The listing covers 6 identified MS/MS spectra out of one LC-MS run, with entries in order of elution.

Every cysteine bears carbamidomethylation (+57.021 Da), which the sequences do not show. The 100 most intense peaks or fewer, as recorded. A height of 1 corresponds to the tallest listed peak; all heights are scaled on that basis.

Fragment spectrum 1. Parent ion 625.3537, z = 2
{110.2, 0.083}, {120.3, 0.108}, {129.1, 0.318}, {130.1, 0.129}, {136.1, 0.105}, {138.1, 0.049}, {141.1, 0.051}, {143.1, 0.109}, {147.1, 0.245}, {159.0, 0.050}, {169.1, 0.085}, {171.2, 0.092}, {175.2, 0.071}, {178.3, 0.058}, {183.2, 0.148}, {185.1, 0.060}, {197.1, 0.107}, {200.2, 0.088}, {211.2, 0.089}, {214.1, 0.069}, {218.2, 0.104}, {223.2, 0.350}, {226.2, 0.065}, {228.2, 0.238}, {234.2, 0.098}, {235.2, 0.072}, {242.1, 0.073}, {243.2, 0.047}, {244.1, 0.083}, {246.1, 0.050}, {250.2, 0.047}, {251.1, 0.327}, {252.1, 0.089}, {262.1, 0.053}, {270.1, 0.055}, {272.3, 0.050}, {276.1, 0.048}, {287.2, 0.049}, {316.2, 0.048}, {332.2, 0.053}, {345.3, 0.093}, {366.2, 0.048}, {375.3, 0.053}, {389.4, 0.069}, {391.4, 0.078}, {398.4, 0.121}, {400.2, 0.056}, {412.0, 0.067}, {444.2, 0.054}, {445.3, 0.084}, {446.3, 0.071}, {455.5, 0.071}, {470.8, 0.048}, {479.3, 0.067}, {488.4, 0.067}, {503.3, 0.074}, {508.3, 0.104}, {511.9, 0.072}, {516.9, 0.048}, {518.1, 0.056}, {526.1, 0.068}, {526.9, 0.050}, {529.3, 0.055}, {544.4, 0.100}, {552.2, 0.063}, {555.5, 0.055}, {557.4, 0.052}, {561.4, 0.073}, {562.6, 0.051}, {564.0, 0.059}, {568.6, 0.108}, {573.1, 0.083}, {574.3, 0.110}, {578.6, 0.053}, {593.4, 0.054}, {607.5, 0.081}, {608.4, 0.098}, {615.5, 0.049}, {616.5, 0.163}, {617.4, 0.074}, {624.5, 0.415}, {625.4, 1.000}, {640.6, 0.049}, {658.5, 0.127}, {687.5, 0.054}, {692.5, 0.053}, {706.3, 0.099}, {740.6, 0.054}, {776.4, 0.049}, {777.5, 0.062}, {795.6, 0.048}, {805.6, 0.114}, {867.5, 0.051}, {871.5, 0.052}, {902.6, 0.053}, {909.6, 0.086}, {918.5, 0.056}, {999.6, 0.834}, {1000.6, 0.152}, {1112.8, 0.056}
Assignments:
147.1  y1 +K
218.2  y2 +A
332.2  y3 +N
445.3  y4 +L
544.4  y5 +V
658.5  y6 +N
795.6  y7 +H
398.4  y7²⁺
909.6  y8 +N
511.9  y9²⁺ +I
228.2  b2 +LN
706.3  b6
805.6  b7 +V
918.5  b8 +L
129.1  y1-H2O
211.2  b2-NH3
574.3  b5-H2O
200.2  a2 or y2-H2O
616.5  precursor-H2O²⁺
110.2  imm(H)
Candidate: LNINHNVLNAK (prob. 0.99)

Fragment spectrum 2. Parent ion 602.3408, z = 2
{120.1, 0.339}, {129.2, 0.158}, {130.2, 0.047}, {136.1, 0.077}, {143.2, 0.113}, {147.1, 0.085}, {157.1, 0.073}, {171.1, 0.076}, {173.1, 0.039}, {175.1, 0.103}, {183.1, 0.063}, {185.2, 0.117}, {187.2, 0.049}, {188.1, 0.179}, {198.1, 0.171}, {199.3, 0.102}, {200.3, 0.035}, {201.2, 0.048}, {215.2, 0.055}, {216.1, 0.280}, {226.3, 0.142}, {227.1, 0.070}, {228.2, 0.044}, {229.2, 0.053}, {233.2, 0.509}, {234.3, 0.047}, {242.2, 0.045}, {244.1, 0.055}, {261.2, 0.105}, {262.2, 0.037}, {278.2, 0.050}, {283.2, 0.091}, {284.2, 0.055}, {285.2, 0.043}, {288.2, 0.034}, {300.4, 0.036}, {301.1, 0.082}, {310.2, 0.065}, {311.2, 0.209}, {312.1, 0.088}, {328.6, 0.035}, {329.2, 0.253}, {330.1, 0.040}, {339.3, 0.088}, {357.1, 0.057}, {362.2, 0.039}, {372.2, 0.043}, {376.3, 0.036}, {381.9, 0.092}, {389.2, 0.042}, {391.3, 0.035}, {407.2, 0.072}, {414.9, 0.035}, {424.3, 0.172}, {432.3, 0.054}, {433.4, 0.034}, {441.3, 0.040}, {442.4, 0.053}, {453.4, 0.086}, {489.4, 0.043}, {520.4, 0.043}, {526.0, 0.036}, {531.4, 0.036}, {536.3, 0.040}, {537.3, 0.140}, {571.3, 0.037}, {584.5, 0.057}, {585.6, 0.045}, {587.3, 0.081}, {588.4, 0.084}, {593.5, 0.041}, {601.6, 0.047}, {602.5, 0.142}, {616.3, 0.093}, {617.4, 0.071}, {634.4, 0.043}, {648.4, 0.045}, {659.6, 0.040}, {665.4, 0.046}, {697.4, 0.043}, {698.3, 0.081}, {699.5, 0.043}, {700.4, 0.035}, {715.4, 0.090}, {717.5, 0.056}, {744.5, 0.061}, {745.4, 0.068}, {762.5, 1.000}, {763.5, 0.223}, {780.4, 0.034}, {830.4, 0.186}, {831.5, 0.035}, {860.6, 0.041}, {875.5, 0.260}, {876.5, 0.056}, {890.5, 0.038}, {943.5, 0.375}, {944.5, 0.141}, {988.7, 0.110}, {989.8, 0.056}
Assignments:
147.1  y1 +K
310.2  y2 +Y
537.3  y4 +LN
665.4  y5 +Q
762.5  y6 +P
381.9  y6²⁺
875.5  y7 +I
988.7  y8 +L
216.1  b2 +NT
329.2  b3 +L
442.4  b4 +I
780.4  b7 +PQL
129.2  y1-H2O
407.2  y3-NH3
520.4  y4-NH3
648.4  y5-NH3
744.5  y6-H2O
745.4  y6-NH3
198.1  b2-H2O
311.2  b3-H2O
188.1  a2
301.1  a3
424.3  y3 or b4-H2O
136.1  imm(Y)
989.8  y8 isotope
Candidate: NTLIPQLNYK (prob. 0.99)

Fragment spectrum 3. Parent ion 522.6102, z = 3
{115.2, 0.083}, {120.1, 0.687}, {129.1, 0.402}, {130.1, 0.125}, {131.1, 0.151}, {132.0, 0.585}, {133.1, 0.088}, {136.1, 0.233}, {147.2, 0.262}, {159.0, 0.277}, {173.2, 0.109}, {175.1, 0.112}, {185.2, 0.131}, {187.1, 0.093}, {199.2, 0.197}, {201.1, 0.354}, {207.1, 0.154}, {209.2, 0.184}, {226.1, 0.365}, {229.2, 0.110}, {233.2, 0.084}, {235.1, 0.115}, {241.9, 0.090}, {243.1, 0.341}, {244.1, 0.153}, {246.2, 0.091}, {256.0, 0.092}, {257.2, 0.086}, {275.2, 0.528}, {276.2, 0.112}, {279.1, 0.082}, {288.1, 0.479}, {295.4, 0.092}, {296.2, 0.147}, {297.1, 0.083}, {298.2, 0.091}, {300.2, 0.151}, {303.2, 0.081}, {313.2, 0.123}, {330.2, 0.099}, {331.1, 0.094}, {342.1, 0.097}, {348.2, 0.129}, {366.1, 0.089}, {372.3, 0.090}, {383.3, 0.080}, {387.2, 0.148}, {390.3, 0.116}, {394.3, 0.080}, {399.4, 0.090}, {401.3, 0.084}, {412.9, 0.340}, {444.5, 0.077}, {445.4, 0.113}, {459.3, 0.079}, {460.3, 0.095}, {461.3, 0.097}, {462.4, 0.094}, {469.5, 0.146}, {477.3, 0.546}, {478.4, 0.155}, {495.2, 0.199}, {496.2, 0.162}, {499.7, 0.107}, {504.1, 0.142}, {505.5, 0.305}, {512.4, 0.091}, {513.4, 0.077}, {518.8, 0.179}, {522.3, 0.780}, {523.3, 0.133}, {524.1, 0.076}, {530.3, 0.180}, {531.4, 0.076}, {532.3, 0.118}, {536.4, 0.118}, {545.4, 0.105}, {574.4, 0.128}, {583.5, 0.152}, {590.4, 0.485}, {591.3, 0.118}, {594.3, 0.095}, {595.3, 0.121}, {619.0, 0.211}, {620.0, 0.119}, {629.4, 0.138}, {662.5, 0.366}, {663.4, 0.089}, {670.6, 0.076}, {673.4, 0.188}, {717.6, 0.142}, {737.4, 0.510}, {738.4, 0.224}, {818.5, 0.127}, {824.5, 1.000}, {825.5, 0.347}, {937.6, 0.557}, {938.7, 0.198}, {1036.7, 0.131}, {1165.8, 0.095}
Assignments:
147.2  y1 +K
275.2  y2 +K
390.3  y3 +D
477.3  y4 +S
590.4  y5 +L
737.4  y6 +F
824.5  y7 +S
412.9  y7²⁺
937.6  y8 +L
469.5  y8²⁺
1036.7  y9 +V
518.8  y9²⁺
583.5  y10²⁺ +E
619.0  y11²⁺ +A
662.5  y12²⁺ +S
243.1  b2 +NQ
330.2  b3 +S
401.3  b4 +A
530.3  b5 +E
629.4  b6 +V
545.4  b10²⁺
129.1  y1-H2O
459.3  y4-H2O
226.1  b2-NH3
313.2  b3-NH3
383.3  b4-H2O
120.1  imm(F)
478.4  y4 isotope
531.4  b5 isotope
591.3  y5 isotope
738.4  y6 isotope
825.5  y7 isotope
938.7  y8 isotope
Candidate: NQSAEVLSFLSDKK (prob. 0.99)

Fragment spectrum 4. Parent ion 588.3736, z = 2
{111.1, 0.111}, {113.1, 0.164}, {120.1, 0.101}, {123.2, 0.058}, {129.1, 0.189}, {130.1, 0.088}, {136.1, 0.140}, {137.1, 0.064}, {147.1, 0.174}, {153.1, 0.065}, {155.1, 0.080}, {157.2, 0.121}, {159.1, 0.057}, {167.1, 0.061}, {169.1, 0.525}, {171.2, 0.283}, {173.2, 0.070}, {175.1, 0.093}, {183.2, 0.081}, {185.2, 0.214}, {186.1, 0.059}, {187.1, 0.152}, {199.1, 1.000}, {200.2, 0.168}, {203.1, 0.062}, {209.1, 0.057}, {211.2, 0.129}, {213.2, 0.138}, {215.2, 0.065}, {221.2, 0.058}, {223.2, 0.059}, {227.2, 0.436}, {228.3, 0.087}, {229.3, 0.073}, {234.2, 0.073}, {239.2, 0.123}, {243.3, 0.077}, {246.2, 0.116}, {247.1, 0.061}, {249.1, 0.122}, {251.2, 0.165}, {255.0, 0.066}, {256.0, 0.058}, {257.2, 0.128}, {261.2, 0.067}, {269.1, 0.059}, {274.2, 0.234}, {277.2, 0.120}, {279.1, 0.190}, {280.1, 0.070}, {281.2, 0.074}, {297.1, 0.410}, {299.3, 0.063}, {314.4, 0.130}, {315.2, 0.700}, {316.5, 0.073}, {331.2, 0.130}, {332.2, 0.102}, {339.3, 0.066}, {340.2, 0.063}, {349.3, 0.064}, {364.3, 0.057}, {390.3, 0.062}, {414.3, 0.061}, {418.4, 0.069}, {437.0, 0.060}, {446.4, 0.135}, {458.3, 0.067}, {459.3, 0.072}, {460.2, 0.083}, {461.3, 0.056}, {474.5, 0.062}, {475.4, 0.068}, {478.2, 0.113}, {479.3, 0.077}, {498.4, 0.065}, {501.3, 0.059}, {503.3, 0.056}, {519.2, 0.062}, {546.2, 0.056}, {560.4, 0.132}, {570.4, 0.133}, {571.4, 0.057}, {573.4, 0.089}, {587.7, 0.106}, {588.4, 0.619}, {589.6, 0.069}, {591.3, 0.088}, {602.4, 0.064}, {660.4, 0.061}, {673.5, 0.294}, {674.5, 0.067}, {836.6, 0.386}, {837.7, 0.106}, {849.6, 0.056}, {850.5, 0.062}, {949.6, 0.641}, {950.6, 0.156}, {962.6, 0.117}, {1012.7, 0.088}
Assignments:
147.1  y1 +K
246.2  y2 +V
446.4  y4 +SI
560.4  y5 +N
673.5  y6 +L
836.6  y7 +Y
949.6  y8 +I
227.2  b2 +II
129.1  y1-H2O
1012.7  b9-NH3
199.1  a2
136.1  imm(Y)
674.5  y6 isotope
837.7  y7 isotope
950.6  y8 isotope
Candidate: IIIYLNSIVK (prob. 0.99)

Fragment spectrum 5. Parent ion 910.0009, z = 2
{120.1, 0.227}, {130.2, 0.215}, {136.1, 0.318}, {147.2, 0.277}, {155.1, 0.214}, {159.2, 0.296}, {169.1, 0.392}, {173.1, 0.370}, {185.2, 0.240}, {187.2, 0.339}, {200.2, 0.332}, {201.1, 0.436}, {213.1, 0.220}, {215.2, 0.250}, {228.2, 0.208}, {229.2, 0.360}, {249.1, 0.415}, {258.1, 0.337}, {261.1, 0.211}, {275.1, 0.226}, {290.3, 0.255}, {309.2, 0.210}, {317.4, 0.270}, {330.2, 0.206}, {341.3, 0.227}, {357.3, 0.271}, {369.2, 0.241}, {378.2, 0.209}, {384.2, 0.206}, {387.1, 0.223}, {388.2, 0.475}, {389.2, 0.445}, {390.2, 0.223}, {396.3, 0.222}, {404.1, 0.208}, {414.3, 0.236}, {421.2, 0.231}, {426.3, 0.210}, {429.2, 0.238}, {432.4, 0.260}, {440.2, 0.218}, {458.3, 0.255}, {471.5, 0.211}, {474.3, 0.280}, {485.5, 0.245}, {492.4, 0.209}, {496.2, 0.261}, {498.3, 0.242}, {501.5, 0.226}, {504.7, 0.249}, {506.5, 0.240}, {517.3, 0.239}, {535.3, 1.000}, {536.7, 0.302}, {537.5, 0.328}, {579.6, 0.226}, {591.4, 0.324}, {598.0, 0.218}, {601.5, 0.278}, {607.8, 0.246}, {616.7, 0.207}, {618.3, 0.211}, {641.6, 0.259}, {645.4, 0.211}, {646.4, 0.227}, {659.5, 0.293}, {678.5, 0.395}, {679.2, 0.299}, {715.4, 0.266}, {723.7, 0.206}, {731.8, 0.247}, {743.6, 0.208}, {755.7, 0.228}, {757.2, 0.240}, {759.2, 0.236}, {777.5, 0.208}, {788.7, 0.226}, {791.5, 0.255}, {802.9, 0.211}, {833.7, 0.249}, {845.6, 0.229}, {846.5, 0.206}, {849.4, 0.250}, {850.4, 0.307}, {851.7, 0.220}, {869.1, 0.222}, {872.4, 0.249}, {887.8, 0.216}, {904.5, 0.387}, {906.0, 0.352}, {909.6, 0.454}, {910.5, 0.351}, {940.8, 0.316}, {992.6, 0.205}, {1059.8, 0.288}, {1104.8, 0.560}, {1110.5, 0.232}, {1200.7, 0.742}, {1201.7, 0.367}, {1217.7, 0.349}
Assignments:
147.2  y1 +K
275.1  y2 +Q
535.3  y4 +PY
904.5  y8
1104.8  y10 +SI
1217.7  y11 +L
715.4  b7
421.2  y3-NH3
517.3  y4-H2O
645.4  y5-H2O
258.1  b3-H2O
136.1  imm(Y)
Candidate: TSSLNVLSIAGLQPYQK (prob. 0.99)

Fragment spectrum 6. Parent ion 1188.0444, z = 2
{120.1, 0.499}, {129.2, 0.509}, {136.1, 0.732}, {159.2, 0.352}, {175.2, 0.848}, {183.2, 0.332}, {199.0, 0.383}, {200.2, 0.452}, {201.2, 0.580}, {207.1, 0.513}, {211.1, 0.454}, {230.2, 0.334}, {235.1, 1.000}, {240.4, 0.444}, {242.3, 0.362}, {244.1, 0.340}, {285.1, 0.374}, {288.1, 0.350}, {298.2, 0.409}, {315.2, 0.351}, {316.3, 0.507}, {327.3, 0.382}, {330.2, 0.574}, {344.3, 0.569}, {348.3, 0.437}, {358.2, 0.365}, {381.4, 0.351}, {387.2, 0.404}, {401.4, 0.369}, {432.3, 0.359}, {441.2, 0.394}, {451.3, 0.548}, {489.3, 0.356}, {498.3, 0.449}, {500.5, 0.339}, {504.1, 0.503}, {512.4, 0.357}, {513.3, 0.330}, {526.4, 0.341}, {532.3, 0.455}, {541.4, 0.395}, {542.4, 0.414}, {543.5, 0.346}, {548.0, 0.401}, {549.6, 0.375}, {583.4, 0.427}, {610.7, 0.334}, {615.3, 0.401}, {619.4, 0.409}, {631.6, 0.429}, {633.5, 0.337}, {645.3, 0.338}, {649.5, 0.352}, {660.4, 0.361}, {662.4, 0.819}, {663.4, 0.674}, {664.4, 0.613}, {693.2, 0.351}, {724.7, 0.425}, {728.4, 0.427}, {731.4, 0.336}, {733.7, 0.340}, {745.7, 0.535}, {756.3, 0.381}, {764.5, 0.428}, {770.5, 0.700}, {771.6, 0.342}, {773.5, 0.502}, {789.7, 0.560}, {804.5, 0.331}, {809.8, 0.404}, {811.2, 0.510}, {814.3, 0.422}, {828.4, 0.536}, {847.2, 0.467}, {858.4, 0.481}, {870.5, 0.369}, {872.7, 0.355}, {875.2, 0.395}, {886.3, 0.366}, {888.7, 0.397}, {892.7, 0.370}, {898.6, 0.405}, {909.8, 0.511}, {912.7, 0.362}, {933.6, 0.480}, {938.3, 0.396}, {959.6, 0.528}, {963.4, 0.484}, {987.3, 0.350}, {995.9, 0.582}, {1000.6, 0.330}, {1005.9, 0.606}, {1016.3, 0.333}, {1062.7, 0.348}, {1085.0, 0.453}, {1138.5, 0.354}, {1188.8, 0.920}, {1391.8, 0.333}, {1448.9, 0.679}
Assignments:
175.2  y1 +R
288.1  y2 +L
451.3  y3 +Y
770.5  y6 +GFD
933.6  y7 +Y
1391.8  y11
235.1  b2 +AY
348.3  b3 +L
764.5  b7
330.2  b3-H2O
532.3  b5-H2O
645.3  b6-H2O
207.1  a2
120.1  imm(F)
136.1  imm(Y)
771.6  y6 isotope
Candidate: AYLSDITYGTNNEYGFDYLR (prob. 0.99)

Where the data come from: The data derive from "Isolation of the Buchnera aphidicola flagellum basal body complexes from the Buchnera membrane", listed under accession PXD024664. This one is from Buchnera aphidicola str. APS (Acyrthosiphon pisum). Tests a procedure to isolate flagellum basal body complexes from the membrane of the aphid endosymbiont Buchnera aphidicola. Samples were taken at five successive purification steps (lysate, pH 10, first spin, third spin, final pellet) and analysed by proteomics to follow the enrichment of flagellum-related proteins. Sample details: strain: APS (symbiont of Acyrthosiphon pisum); material: Buchnera cells isolated from pea aphids; host: Acyrthosiphon pisum line LSR1, 4th instar. The proteins underwent trypsin digestion. The spectra were recorded on Orbitrap Fusion. Expect fragment mass errors of up to 0.5 m/z.